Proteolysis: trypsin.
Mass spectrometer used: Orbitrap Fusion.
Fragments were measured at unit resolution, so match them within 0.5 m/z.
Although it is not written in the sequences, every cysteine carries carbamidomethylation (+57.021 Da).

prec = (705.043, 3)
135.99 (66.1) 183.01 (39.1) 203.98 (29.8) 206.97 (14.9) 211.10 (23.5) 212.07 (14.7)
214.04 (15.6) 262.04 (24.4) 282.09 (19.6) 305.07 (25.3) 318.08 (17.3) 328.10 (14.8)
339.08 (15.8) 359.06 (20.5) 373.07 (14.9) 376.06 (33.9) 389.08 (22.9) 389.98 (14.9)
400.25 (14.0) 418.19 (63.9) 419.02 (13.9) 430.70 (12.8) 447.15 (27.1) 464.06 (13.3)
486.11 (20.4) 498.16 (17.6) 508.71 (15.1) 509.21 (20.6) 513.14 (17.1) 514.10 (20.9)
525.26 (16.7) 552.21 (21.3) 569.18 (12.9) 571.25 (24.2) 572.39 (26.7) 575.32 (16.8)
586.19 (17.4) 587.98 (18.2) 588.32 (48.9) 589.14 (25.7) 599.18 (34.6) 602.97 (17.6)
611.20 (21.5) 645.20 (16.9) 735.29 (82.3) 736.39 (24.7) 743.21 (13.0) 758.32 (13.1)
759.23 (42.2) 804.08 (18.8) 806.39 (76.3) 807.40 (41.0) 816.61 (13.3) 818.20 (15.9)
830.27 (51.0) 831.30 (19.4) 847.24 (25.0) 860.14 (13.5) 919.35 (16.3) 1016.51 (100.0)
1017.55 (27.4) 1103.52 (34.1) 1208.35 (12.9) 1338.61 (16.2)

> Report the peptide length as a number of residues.
Residue count: 20.

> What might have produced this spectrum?
* FNNVGLMAYSPLAFGILTGK (confident, 99%)

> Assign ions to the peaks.
* 1016.51 = y10
* 735.29 = y7
* 806.39 = y8
* 135.99 = imm Y
* 418.19 = y4
* 830.27 = b8-NH3
* 588.32 = y6
* 759.23 = b7-NH3
* 807.40 = y8 13C
* 1103.52 = y11
* 376.06 = b3
* 203.98 = y2
* 1017.55 = y10 13C
* 447.15 = a4
* 305.07 = y3
* 847.24 = b8
* 736.39 = y7 13C
* 262.04 = b2
* 571.25 = y6-NH3
* 552.21 = y11 2+
* 514.10 = b5-H2O
* 509.21 = y10 2+
* 359.06 = b3-NH3
* 831.30 = b8-NH3 13C
* 645.20 = b6
* 919.35 = y9
* 400.25 = y4-H2O
* 419.02 = y4 13C
* 758.32 = b7-H2O

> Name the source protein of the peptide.
Protein tas (Tery_2669, Q111G2), residues 224 to 243.

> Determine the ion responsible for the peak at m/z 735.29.
Assignment for m/z 735.29: y7, i.e. the last 7 residues (FGILTGK), charge 1+.